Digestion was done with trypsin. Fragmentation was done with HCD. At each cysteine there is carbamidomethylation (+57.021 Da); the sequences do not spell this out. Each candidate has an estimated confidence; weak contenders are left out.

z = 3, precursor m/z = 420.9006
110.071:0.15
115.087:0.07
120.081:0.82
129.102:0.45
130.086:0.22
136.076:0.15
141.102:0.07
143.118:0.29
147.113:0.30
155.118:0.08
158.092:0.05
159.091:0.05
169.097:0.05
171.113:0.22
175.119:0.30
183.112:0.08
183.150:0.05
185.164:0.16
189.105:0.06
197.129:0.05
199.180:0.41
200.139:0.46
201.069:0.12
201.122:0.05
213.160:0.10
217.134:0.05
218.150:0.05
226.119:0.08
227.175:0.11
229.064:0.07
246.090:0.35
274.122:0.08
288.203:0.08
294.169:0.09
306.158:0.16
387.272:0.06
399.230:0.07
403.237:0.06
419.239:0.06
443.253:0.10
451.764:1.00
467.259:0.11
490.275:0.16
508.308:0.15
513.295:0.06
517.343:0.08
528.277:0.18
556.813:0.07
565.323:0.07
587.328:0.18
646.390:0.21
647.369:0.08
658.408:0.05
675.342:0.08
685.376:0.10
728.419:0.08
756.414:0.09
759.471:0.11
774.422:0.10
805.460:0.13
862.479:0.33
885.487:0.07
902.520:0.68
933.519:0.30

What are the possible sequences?
MNIPFRIGNAK
Match probability: 0.99

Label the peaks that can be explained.
120.081 F immonium, 129.102 y1-H2O+, 130.086 y1-NH3+, 147.113 y1+, 200.139 y2-H2O+, 201.122 y2-NH3+, 218.150 y2+, 229.064 b2-NH3+, 246.090 b2+, 403.237 y7++, 443.253 y8-NH3++, 451.764 y8++, 508.308 y9++, 556.813 y10-NH3++, 565.323 y10++, 685.376 internal-PFRIGN, 805.460 y7+, 885.487 y8-NH3+, 902.520 y8+

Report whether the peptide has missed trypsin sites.
Yes: after R6 (1 in all).